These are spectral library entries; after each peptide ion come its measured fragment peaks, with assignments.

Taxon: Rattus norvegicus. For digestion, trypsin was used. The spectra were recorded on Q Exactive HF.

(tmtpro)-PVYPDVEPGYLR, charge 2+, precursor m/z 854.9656
110.0712 / 3
136.0756 / 3 <Imm-Y>
155.0813 / 3 <int. PG>
175.1080 / 4
175.1187 / 12 <y1>
197.1283 / 2
203.1024 / 2
230.1700 / 7
232.1768 / 2
233.1801 / 5
271.1750 / 2 <y2-NH3>
283.1398 / 2
305.2143 / 14 <cleaved tag>
318.1447 / 4 <int. PGY>
323.2249 / 5
403.2336 / 2
431.2284 / 2 <int. PGYL>
440.2827 / 10
441.1979 / 2 <int. PDVE>
451.3196 / 3
473.3405 / 10 <a2>
501.3354 / 21 <b2>
545.3080 / 3
588.3138 / 10 <y5-NH3>
605.3404 / 52 <y5>
636.4039 / 9 <a3>
664.3989 / 25 <b3>
686.3466 / 3
734.3831 / 3 <y6>
758.4012 / 2
768.3834 / 2
786.3947 / 8
833.4510 / 52 <y7>
837.4865 / 3
845.9613 / 2 <p-H2O++>
876.4783 / 14 <b5>
883.4475 / 3
901.4577 / 2
931.4509 / 2 <y8-NH3>
948.4761 / 4 <y8>
968.5604 / 3
975.5486 / 5 <b6>
1028.5031 / 2 <y9-NH3>
1039.5988 / 2
1045.5311 / 39 <y9>
1104.5898 / 13 <b7>
1208.5944 / 19 <y10>
1307.6624 / 7 <y11>
1404.7161 / 13
1458.7281 / 2
1461.7371 / 2
1476.7507 / 6
1479.7603 / 7
1520.8511 / 3
1530.7621 / 7
1534.7751 / 11
1547.7845 / 79
1551.7971 / 92
1576.7852 / 10
1708.9213 / 100 <p>
1725.9510 / 3
1753.9486 / 6
1824.9893 / 2
1925.9583 / 2
Posterior probability: 99%